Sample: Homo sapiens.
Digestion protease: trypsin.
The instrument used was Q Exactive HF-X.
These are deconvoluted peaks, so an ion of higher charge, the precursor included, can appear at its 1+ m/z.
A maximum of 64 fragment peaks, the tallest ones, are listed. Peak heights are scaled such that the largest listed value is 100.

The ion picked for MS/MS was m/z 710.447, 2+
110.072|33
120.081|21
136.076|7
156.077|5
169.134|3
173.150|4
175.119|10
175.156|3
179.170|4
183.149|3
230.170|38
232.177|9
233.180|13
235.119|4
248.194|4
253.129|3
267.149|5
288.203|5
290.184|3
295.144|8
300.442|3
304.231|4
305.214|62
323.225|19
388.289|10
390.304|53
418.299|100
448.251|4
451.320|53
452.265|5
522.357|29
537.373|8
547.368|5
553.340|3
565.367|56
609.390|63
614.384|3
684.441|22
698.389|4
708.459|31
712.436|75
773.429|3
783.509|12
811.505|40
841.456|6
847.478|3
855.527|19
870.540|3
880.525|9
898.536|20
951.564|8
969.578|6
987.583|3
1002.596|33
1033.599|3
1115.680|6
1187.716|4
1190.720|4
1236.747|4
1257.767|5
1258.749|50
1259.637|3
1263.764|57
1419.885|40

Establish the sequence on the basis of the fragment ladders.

A neutral mass of 1418.879 Da follows from the precursor at m/z 710.447 with charge 2+.

y ladder from the C-terminus, baseline water + proton = 19.018:
y1 451.320: +432.302 = K(+304.21)
y2 522.357: +71.037 = A
y3 609.390: +87.033 = S
y4 708.459: +99.069 = V
y5 855.527: +147.068 = F
y6 1002.596: +147.069 = F
Delta (MH+ - last y): 417.29 = L/I with the terminal +304.21

b fragments, read from the N-terminus, starting with one proton (1.007):
b1 418.299: +417.292 = L/I with the terminal +304.21
b2 565.367: +147.068 = F
b3 712.436: +147.069 = F
b4 811.505: +99.069 = V
b5 898.536: +87.031 = S
b6 969.578: +71.042 = A
Mass difference, last b ion to MH+ minus H2O: 432.30 = K(+304.21)

The peptide (+304.21)-IFFVSAK(+304.21) is the match, with a theoretical mass of 1418.878 Da. Caveat: nothing in these steps tells L from I.

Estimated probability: 99%
Assignments: 120.081 imm(F) | 267.149 internal FF-CO | 295.144 internal FF | 305.214 cleaved tag | 390.304 a1 | 418.299 b1 | 451.320 y1 | 522.357 y2 | 537.373 a2 | 565.367 b2 | 609.390 y3 | 684.441 a3 | 708.459 y4 | 712.436 b3 | 783.509 a4 | 811.505 b4 | 855.527 y5 | 870.540 a5 | 880.525 b5-H2O | 898.536 b5 | 951.564 b6-H2O | 969.578 b6 | 1002.596 y6 | 1419.885 precursor